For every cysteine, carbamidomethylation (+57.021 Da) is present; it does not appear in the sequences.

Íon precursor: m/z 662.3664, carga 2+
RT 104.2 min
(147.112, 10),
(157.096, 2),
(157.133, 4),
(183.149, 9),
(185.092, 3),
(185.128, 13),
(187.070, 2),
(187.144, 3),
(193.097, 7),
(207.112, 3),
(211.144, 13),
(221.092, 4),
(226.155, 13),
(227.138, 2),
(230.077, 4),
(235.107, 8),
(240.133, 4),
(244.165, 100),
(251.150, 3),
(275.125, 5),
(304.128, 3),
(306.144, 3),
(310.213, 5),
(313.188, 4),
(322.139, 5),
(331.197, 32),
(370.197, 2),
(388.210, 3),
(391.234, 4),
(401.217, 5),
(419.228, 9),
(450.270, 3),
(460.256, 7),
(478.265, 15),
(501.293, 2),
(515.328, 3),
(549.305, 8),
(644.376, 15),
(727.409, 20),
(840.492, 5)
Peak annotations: {"515.328": "y5", "727.409": "y7", "840.492": "y8", "187.070": "b2"}
Proposed sequence: GESPIIPDLIGGR - 0.90
Elemental formula: C58H98N16O19; Calculated mass: 1322.7194 Da; Error: -0.9 ppm; Backbone bonds with an ion: 4 of 12; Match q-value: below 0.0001; Organism: Cupriavidus metallidurans; Measured neutral mass: 1322.718 Da; Order not shown by the fragments: G1-E2, S3-I5, P7-D8, L9-R13

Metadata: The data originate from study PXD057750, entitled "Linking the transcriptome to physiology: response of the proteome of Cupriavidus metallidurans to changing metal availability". Sampled organism(s): Cupriavidus metallidurans CH34. Digest: trypsin. The mass spectrometer used was Orbitrap Exploris 480, with HCD as the fragmentation method.